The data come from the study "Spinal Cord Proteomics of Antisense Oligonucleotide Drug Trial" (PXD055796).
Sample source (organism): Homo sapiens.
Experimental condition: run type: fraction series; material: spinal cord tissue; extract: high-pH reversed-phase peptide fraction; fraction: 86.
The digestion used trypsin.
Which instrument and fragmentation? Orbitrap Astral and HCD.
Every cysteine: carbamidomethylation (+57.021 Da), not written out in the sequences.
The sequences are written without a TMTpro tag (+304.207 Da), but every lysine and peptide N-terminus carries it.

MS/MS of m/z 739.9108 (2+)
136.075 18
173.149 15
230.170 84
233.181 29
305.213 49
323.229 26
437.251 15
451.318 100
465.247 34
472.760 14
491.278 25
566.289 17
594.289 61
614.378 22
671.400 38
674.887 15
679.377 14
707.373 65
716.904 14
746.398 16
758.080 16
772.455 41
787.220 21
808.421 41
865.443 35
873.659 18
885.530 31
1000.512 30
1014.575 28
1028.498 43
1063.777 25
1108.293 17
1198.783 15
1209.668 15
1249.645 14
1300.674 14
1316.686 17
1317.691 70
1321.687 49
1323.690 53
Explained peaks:
- 136.075: Y immonium
- 305.213: cleaved tag
- 437.251: a1
- 451.318: y1
- 465.247: b1
- 566.289: a2
- 594.289: b2
- 614.378: y2
- 671.400: y3
- 679.377: a3
- 707.373: b3
- 772.455: y4
- 808.421: b4
- 865.443: b5
- 885.530: y5
- 1000.512: a6
- 1014.575: y6
- 1028.498: b6
Sequences that fit: {"CELTGYK": 0.99}
Molecular formula: C53[13C]14H109N11[15N]4O19S; Precursor mass error: -1.7 ppm; Bonds covered: 6 of 6; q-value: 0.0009; From protein: Contactin-associated protein 1 (CNTNAP1, P78357); Location: 566-572; Organism: Homo sapiens